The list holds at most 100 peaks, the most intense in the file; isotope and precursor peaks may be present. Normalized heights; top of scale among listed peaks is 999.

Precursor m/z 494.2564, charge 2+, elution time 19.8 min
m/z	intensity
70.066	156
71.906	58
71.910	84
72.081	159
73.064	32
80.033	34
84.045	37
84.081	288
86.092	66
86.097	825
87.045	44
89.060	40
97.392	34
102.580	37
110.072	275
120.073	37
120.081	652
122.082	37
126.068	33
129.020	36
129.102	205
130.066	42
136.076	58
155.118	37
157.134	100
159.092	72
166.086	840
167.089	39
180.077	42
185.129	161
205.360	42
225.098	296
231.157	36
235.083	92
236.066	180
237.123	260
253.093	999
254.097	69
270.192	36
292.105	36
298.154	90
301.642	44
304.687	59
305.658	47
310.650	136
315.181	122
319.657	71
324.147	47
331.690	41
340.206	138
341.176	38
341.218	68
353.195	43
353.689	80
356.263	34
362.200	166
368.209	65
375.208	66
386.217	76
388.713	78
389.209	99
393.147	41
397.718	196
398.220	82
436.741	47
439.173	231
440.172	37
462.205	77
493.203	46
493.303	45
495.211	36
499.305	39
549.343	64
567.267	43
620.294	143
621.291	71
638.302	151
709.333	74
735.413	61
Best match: DHWKALAF (99%)
PTMs: none; Chemical formula: C48H66N12O11; Precursor mass error: +0.9 ppm; Intensity explained: 65%; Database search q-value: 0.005; Species: Homo sapiens; Neutral mass: 986.498 Da; Order not fixed by the main ion series: none
Peak annotations:
- y1, 166.09
- y2, 237.12
- y5, 549.34
- y6, 735.41
- y6 2+, 368.21
- y7 2+, 436.74
- b2, 253.09
- b3, 439.17
- b4, 567.27
- b5, 638.30
- b5 2+, 319.66
- b2-H2O, 235.08
- b5-H2O, 620.29
- b5-H2O 2+, 310.65
- a2, 225.10
- int(AL-CO), 157.13
- int(AL), 185.13
- int(WK), 315.18
- int(HW), 324.15
- int(WKA), 386.22
- int(WKAL), 499.31
- imm(K-NH3), 84.08
- imm(L/I), 86.10
- imm(H), 110.07
- imm(F), 120.08
- imm(W), 159.09
- y1 isotope, 167.09
- b2 isotope, 254.10

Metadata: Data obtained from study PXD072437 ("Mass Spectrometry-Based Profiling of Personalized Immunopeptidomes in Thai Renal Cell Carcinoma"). Sample origin: Homo sapiens. Immunopeptidomes of renal cell carcinoma tumours from 13 patients were profiled to find tumour-specific HLA class I ligands and neoantigens. Patient exome sequencing gave personalised protein databases. Peptides were identified by database search and de novo sequencing, and each tumour's peptides were fractionated and run as a fraction series. Recorded for this sample: material: kidney tumour tissue; clinical group: renal cell carcinoma; extract: HLA class I immunopeptides (W6/32 immunoprecipitation); fraction: 5. Digestion enzyme: none used. Acquired on Q Exactive HF.